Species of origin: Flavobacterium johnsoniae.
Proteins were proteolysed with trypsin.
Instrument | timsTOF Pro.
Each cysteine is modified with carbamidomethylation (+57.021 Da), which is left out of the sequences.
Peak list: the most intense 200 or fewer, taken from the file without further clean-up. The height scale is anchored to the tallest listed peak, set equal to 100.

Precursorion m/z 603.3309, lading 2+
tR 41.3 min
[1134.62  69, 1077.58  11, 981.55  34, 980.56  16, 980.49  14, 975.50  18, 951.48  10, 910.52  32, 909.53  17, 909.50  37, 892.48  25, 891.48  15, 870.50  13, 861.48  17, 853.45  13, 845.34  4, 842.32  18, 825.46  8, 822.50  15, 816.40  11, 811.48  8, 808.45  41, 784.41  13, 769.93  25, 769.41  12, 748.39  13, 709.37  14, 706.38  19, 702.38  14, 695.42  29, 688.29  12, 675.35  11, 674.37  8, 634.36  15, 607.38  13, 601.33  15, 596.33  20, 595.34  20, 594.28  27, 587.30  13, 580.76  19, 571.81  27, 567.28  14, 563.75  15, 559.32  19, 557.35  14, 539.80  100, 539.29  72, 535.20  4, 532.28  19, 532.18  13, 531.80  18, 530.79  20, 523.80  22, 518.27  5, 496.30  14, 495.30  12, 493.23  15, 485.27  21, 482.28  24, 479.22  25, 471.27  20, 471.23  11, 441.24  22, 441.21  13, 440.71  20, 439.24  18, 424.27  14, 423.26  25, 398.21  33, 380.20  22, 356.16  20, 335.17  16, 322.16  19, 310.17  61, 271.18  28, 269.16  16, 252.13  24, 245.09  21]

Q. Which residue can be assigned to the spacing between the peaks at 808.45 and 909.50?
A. The match is threonine (T): gap 101.05, residue mass 101.05.

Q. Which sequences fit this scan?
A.
1. AGPATNSLAIYK (confident)

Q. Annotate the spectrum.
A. y2 (310.17), b5-H2O (380.20), b5 (398.21), y3 (423.26), y3 isotope (424.27), y10-NH3²⁺ (530.79), y10²⁺ (539.29), y5 (607.38), y7 (808.45), y8-H2O (891.48), y8-NH3 (892.48), y8 (909.50), y9 (980.56), y10 (1077.58), y11 (1134.62)

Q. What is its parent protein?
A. SusC/RagA family TonB-linked outer membrane protein (BKM63_17860, A0A1J7CGR4), residues 861 to 872; it is shared, with other genes numbering 1.